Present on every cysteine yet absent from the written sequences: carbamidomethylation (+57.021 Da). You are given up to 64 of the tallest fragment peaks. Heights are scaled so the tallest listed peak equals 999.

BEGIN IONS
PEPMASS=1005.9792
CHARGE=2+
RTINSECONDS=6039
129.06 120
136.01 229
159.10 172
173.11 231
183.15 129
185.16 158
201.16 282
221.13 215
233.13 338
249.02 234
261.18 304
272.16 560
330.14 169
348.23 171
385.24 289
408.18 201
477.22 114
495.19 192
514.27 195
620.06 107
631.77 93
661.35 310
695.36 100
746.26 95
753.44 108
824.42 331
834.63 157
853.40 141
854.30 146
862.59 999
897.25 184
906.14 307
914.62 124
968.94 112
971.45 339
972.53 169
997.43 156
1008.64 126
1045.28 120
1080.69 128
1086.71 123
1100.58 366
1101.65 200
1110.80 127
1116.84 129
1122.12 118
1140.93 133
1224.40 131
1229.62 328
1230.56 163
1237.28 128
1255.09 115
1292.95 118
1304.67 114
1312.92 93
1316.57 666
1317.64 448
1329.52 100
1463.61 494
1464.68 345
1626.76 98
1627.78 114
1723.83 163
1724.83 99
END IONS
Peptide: SLSPYFSEEFYFEIPR (prob. 99%)
Mods: none | Calculated monoisotopic mass: 2009.9411 Da | Precursor mass error: +1.4 ppm | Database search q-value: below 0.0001 | From protein: Ras GTPase-activating protein 2 (Rasa2, P58069) | Location: 81-96 | Precursor neutral mass: 2009.944 Da | Residues the ladder does not order: S1-L2, E13-I14, P15-R16
Ion assignments:
136.01,Y immonium
173.11,a2
183.15,b2-H2O
201.16,b2
272.16,y2
385.24,b4 or y3
514.27,y4
661.35,y5
695.36,b6
824.42,y6
853.40,y13-H2O^2
862.59,y13^2
906.14,y14^2
971.45,y7
972.53,y7 M+1
1100.58,y8
1101.65,y8 M+1
1229.62,y9
1230.56,y9 M+1
1316.57,y10
1317.64,y10 M+1
1463.61,y11
1464.68,y11 M+1
1626.76,y12
1627.78,y12 M+1
1723.83,y13
1724.83,y13 M+1

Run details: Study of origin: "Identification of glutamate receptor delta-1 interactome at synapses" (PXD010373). organism=Mus musculus. Experimental condition: strain: Swiss; material: brain synaptic membrane fraction; time: postnatal day 15; extract: immunoprecipitation, on-bead tryptic digest. enzyme=trypsin. Recorded with HCD fragmentation (instrument: Orbitrap Fusion Lumos). The fragment scans are low resolution (about ±0.5 m/z).